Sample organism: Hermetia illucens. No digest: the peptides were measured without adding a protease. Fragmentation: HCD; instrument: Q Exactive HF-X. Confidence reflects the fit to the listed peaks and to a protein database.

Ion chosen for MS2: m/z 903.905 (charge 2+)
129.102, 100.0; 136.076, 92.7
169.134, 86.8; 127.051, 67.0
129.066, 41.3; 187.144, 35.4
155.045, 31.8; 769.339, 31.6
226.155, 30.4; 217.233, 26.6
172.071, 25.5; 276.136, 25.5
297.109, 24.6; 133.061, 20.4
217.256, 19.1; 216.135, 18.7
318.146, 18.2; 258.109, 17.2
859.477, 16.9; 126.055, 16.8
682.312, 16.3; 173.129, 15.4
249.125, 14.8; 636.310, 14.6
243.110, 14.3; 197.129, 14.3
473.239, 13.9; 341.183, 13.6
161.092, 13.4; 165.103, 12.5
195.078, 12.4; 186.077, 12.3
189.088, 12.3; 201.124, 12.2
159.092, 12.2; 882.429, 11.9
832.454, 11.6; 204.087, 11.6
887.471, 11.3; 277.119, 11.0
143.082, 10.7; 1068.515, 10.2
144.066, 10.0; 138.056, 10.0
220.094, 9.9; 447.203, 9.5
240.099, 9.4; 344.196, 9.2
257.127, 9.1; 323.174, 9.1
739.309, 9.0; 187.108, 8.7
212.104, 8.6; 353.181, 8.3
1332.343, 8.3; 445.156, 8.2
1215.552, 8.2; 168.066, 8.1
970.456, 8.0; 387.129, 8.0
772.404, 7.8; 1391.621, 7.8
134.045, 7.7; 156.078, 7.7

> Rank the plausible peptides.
{"STFQQM[+15.9949]WISKQEYD": "99%"}

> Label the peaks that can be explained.
ion	m/z
y1	134.05
y2	297.11
y5	682.31
y6	769.34
y7	882.43
y8	1068.52
y9	1215.55
b2	189.09
b6	739.31
b3-H2O	318.15
a2	161.09
internal-SKQ	344.20
internal-SKQE	473.24
immonium Y	136.08
immonium W	159.09